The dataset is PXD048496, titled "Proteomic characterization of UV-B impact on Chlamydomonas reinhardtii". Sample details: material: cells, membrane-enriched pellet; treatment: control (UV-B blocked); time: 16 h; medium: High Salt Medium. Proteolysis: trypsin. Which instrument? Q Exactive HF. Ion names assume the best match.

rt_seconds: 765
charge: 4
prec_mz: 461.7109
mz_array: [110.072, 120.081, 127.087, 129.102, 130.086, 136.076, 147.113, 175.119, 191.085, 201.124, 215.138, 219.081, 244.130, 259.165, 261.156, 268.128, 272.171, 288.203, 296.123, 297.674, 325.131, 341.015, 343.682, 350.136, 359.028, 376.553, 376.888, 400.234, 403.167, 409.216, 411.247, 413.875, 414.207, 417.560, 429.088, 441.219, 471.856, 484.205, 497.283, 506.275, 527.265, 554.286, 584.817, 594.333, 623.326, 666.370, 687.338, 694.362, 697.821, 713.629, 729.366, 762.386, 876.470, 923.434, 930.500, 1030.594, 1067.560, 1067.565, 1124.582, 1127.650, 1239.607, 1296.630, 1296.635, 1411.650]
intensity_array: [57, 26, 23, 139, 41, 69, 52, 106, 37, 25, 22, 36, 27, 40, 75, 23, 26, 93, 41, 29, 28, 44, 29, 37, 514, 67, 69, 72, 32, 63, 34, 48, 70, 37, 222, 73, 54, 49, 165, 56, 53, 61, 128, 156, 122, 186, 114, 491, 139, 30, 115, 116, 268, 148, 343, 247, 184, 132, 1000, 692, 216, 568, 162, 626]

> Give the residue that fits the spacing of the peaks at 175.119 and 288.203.
Peak-to-peak difference 113.084; matches leucine or isoleucine (L/I), residue mass 113.084.

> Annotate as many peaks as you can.
110.072 imm. H, 175.119 y1, 191.085 a2, 219.081 b2, 288.203 y2, 409.216 y6++, 413.875 y10+++, 414.207 y10+++ iso1, 484.205 b5-CH4SO, 554.286 y9-NH3++, 697.821 y12-NH3++, 930.500 y7, 1067.560 y8, 1124.582 y9, 1239.607 y10, 1296.630 y11, 1411.650 y12

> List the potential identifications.
M[Oxidation]ADVDGN[Deamidated]GHIDREELR (confidence 0.98)

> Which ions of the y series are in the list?
y1, y2, y6, y7, y8, y9, y10, y11 and y12.